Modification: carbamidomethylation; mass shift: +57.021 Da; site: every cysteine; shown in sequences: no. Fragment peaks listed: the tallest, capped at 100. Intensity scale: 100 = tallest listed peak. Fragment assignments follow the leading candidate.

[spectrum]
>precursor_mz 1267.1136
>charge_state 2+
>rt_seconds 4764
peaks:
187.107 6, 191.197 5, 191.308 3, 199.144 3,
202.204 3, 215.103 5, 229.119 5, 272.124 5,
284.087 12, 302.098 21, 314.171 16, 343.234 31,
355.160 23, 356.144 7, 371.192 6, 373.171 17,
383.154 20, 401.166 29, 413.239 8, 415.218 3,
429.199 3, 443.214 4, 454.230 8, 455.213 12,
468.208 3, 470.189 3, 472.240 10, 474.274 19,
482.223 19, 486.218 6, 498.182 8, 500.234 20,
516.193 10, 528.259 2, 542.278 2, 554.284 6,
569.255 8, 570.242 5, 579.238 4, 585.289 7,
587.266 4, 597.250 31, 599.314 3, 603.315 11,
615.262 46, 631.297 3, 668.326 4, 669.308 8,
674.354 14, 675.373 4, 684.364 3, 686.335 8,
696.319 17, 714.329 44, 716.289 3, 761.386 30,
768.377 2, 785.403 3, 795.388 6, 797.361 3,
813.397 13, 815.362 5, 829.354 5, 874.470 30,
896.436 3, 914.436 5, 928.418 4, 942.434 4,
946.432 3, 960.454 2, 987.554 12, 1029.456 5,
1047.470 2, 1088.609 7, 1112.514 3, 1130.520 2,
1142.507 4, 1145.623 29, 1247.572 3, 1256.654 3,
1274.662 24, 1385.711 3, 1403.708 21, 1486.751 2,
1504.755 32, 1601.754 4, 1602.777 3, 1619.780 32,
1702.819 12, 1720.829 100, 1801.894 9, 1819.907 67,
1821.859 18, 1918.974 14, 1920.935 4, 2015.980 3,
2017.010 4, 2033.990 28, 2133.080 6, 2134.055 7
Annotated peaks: 343.23 (y3 +PVK), 474.27 (y4 +M), 603.32 (y5 +E), 674.35 (y6 +A), 761.39 (y7 +S), 874.47 (y8 +L), 987.55 (y9 +I), 1088.61 (y10 +T), 1145.62 (y11 +G), 1274.66 (y12 +E), 1403.71 (y13 +E), 1504.76 (y14 +T), 1619.78 (y15 +D), 1720.83 (y16 +T), 1819.91 (y17 +V), 1918.97 (y18 +V), 2033.99 (y19 +D), 302.10 (b3 +EGD), 401.17 (b4 +V), 500.23 (b5 +V), 615.26 (b6 +D), 714.33 (b7 +V), 813.40 (b8 +V), 1130.52 (b11 +TDT), 1256.65 (y12-H2O), 1486.75 (y14-H2O), 1702.82 (y16-H2O), 1801.89 (y17-H2O), 2015.98 (y19-H2O), 284.09 (b3-H2O), 383.15 (b4-H2O), 482.22 (b5-H2O), 597.25 (b6-H2O), 696.32 (b7-H2O), 795.39 (b8-H2O), 896.44 (b9-H2O), 1112.51 (b11-H2O), 373.17 (a4), 472.24 (a5), 587.27 (a6), 686.34 (a7), 785.40 (a8), 187.11 (int DV-CO), 199.14 (int VV), 215.10 (int DV), 272.12 (int GDV), 314.17 (int DVV), 371.19 (int GDVV), 413.24 (int VVDV), 415.22 (int DVVT), 429.20 (int DVVD)
Likeliest peptide: EGDVVDVVTDTEEGTILSAEMPVK (0.99)
Mods: none | Chemical formula: C107H177N25O43S | Theoretical neutral mass: 2532.2153 Da | Precursor mass error: -1.0 ppm | Explained intensity: 78% | Bonds covered: 19 of 23 | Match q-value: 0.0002 | Measured neutral mass: 2532.213 Da | Residues the ladder does not order: E1-D3, P22-K24

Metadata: Sample species: Segatella baroniae B14. Experimental condition: strain: B14; material: cells; medium: M2-B. Protein cleavage by trypsin. Instrument: Q Exactive HF; fragmentation: HCD.